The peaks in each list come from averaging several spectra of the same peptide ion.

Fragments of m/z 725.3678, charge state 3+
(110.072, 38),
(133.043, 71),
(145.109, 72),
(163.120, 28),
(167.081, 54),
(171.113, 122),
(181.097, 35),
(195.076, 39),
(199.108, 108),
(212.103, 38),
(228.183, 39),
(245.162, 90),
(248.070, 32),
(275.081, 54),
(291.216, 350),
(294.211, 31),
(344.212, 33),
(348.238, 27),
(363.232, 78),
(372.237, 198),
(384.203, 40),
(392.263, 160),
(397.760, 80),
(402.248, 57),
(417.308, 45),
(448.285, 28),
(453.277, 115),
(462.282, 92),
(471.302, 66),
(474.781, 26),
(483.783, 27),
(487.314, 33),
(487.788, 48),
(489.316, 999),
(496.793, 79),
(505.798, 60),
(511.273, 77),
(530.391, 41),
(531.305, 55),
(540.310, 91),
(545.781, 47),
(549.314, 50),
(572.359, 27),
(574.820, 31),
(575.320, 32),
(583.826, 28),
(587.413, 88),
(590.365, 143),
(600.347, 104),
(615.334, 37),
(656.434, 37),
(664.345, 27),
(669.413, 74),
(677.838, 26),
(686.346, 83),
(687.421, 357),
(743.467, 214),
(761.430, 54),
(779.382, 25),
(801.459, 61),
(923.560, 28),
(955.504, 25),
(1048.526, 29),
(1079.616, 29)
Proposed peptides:
- [+144.1021]-K[+144.1021]LGSS[+79.9663]PTSSC[+57.0215]NPTPTK[+144.1021], medium, 80%
- [+144.1021]-K[+144.1021]LGS[+79.9663]SPTSSC[+57.0215]NPTPTK[+144.1021], very low, 15%
Protein: Cytospin-B (Specc1, Q5SXY1)
Position in protein: 129-144
Taxon: Mus musculus
Fragment annotation, assuming the first:
133.043  imm C(cam)
145.109  whole tag
171.113  int. LG
181.097  int. PT-H2O
199.108  int. PT
212.103  int. NP
245.162  y3^2
248.070  int. SC[+57.0215]
275.081  int. C[+57.0215]N
291.216  y1
294.211  b3^2
344.212  y5^2
372.237  b5-H3PO4^2
392.263  y2
417.308  b1
471.302  y3-H2O
489.316  y3
511.273  b7-H2O^2
530.391  b2
572.359  y4-H2O
587.413  b3
590.365  y4
656.434  b4-H2O
669.413  y5-H2O
687.421  y5
743.467  b5-H3PO4
801.459  y6
1048.526  y8

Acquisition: The sample was prepared from Mus musculus. Method used for fragmentation: HCD.